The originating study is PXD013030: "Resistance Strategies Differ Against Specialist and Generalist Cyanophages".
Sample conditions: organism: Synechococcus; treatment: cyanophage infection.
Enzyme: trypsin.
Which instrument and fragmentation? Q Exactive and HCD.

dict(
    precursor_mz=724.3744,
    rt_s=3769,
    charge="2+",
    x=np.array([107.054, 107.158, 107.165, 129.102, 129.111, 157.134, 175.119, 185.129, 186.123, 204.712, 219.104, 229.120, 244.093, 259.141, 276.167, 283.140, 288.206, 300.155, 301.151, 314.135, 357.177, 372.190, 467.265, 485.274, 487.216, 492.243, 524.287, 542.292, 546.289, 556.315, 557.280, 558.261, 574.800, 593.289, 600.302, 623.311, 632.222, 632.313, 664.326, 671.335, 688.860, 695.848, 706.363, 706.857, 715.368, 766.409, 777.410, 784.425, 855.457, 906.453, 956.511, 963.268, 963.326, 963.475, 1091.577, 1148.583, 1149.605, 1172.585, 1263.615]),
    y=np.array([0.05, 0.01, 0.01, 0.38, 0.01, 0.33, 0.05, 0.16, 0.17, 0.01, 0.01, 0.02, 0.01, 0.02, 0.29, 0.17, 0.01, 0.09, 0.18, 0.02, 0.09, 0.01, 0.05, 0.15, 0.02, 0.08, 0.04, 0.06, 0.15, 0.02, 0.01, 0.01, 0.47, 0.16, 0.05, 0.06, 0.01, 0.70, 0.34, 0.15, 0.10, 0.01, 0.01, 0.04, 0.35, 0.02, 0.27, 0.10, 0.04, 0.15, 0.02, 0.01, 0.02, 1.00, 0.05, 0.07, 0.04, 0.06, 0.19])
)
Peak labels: 175.119 -> y1 +R; 276.167 -> y2 +T; 492.243 -> y4 +SE; 593.289 -> y5 +T; 664.326 -> y6 +A; 777.410 -> y7 +I; 906.453 -> y8 +E; 963.475 -> y9 +G; 1091.577 -> y10 +K; 546.289 -> y10^2+; 1148.583 -> y11 +G; 574.800 -> y11^2+; 1263.615 -> y12 +D; 632.313 -> y12^2+; 688.860 -> y13^2+ +I; 185.129 -> b2 +AI; 300.155 -> b3 +D; 357.177 -> b4 +G; 485.274 -> b5 +K; 542.292 -> b6 +G; 671.335 -> b7 +E; 784.425 -> b8 +I; 855.457 -> b9 +A; 956.511 -> b10 +T; 1172.585 -> b12 +SE; 259.141 -> y2-17; 623.311 -> y12-18^2+; 467.265 -> b5-18; 524.287 -> b6-18; 766.409 -> b8-18; 157.134 -> a2; 715.368 -> precursor-18^2+; 186.123 -> internal-GK; 229.120 -> internal-ID; 301.151 -> internal-DGK; 372.190 -> internal-GKGE
Putative IDs:
* AIDGKGEIATSETR (prob. 99%)
Modified residues: none; Formula: C59H102N18O24; Monoisotopic mass: 1446.7314 Da; Order taken from the database: S11-E12